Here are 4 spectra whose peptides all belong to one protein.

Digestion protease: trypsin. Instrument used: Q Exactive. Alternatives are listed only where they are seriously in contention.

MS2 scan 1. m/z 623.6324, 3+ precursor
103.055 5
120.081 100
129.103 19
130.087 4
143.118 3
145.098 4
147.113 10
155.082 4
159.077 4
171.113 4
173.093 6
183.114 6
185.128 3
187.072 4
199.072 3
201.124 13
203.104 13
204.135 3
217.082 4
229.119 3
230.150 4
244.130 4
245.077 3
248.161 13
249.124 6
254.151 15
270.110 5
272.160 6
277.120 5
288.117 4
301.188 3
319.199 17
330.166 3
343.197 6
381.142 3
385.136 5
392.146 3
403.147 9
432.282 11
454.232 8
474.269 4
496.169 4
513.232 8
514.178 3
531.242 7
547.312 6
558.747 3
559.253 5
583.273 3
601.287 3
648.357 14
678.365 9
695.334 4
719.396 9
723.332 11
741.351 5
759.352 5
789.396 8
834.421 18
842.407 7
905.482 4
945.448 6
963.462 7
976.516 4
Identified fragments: y1+ +K at 147.113; y2+ +T at 248.161; y3+ +A at 319.199; y4+ +I at 432.282; y5+ +D at 547.312; y6+ +T at 648.357; y7+ +A at 719.396; y8+ +D at 834.421; y9+ +E at 963.462; b2+ +EV at 229.119; b5+ +KDE at 601.287; b7+ +GT at 759.352; y1-H2O+ at 129.103; y1-NH3+ at 130.087; y2-H2O+ at 230.150; y3-H2O+ at 301.188; y9-H2O+ at 945.448; b4-H2O+ at 454.232; b5-H2O+ at 583.273; a2+ at 201.124; GT internal at 159.077; IA internal at 185.128; EG internal at 187.072; TD-H2O internal at 199.072; TD internal at 217.082; KD internal at 244.130; DE internal at 245.077; TF internal at 249.124; EGT-H2O internal at 270.110; FE internal at 277.120; EGT internal at 288.117; TDI internal at 330.166; FED internal at 392.146; DEGT internal at 403.147; immonium F at 120.081
Sequences that fit:
1. EVKDEGTFEDATDIATK, probability 0.99
Probable co-eluting peptide: ATVAVQGFGNVGK/2 at m/z 624.34, with b2+ at 173.093; y2+ at 204.135; b3+ at 272.160; b4+ at 343.197; y5+ at 474.269; y9+ at 905.482

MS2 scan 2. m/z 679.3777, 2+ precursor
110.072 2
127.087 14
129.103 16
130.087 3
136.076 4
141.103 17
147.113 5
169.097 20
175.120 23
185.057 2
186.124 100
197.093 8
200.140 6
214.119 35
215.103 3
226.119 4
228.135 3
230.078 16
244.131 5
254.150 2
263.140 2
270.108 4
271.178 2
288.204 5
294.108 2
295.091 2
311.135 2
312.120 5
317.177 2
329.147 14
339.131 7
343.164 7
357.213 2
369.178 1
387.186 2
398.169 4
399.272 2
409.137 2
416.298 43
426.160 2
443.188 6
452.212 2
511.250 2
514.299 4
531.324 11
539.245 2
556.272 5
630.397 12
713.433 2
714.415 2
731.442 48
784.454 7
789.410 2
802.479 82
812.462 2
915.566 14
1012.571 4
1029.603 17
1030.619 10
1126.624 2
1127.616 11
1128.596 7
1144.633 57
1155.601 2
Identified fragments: y1+ +R at 175.120; y2+ +L at 288.204; y3+ +K at 416.298; y4+ +D at 531.324; y5+ +V at 630.397; y6+ +T at 731.442; y7+ +A at 802.479; y8+ +L at 915.566; y9+ +N at 1029.603; y10+ +D at 1144.633; b2+ +NV at 214.119; b3+ +D at 329.147; b4+ +N at 443.188; b5+ +L at 556.272; y2-NH3+ at 271.178; y3-NH3+ at 399.272; y4-NH3+ at 514.299; y6-H2O+ at 713.433; y6-NH3+ at 714.415; y9-NH3+ at 1012.571; y10-H2O+ at 1126.624; y10-NH3+ at 1127.616; b2-NH3+ at 197.093; b3-H2O+ at 311.135; b3-NH3+ at 312.120; b4-NH3+ at 426.160; b5-NH3+ at 539.245; a2+ at 186.124; NL-CO internal at 200.140; VD internal at 215.103; NL internal at 228.135; DN internal at 230.078; DK internal at 244.131; DNL internal at 343.164; DKL internal at 357.213; ATVD internal at 387.186
Sequences that fit:
1. NVDNLATVDKLR, probability 0.99

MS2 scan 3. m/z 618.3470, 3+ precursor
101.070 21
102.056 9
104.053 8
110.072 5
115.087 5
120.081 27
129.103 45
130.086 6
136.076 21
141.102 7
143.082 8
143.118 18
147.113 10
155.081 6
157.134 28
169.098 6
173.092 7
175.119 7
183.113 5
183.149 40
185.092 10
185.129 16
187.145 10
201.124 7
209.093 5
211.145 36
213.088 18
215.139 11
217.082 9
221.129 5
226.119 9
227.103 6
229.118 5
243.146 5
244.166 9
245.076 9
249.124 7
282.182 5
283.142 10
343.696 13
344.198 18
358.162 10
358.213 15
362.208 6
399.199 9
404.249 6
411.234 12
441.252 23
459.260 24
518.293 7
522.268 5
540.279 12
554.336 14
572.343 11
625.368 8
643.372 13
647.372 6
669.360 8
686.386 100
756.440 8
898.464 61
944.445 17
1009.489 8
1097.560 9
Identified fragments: y1+ +K at 147.113; y3+ +KE at 404.249; y4+ +N at 518.293; y6+ +PA at 686.386; y6++ at 343.696; y8+ +PD at 898.464; y10+ +AQ at 1097.560; b2+ +LA at 185.129; b3+ +P at 282.182; y1-H2O+ at 129.103; y1-NH3+ at 130.086; y6-NH3+ at 669.360; y9-NH3+ at 1009.489; y10-H2O++ at 540.279; b6-H2O+ at 625.368; a2+ at 157.134; PAN internal at 283.142; LFT-H2O internal at 344.198; PLF internal at 358.213; LFT internal at 362.208; PANK internal at 411.234; PLFT internal at 459.260; PLFTI internal at 572.343; immonium Q at 101.070; immonium E at 102.056; immonium F at 120.081
Sequences that fit:
1. LAPLFTIAQPDPANKEK, probability 0.99

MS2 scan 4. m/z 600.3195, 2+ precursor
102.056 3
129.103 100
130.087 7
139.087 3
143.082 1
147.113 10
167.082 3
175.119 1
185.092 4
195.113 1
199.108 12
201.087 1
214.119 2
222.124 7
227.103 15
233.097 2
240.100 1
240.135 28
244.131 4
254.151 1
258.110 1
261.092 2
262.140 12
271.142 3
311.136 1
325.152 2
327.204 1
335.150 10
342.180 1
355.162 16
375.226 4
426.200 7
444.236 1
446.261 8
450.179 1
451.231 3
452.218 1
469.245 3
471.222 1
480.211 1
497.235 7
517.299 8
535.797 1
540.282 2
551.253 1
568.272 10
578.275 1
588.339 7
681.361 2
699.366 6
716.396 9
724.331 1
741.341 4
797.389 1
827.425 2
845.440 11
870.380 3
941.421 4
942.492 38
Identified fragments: y1+ +K at 147.113; y2+ +D at 262.140; y3+ +L at 375.226; y4+ +A at 446.261; y5+ +A at 517.299; y6+ +A at 588.339; y7+ +Q at 716.396; y8+ +E at 845.440; y9+ +P at 942.492; y10++ +K at 535.797; y1-H2O+ at 129.103; y1-NH3+ at 130.087; y2-H2O+ at 244.131; y7-NH3+ at 699.366; y8-H2O+ at 827.425; b2-H2O+ at 240.135; a1+ at 102.056; a3+ at 327.204; AAA internal at 214.119; QAA internal at 271.142; QAAA internal at 342.180; PEQ internal at 355.162; PEQA internal at 426.200; PEQAA internal at 497.235; PEQAAA internal at 568.272
Sequences that fit:
1. EKPEQAAALDK, probability 0.99
Probable co-eluting peptide: EMAEYKDC[+57.0215]R/2 at m/z 601.25, with y1+ at 175.119; b2+ at 261.092; y2+ at 335.150; y3+ at 450.179; y4+ at 578.275; y5+ at 741.341; y6+ at 870.380; y7+ at 941.421

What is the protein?
Lipoprotein (HMPREF9195_01444, A0AA87NQL0, Treponema medium).

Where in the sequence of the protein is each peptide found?
NVDNLATVDKLR (215-226), EKPEQAAALDK (241-251), LAPLFTIAQPDPANKEK (374-390), EVKDEGTFEDATDIATK (458-474).

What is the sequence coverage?
Together they cover 57 out of 770 residues (7%).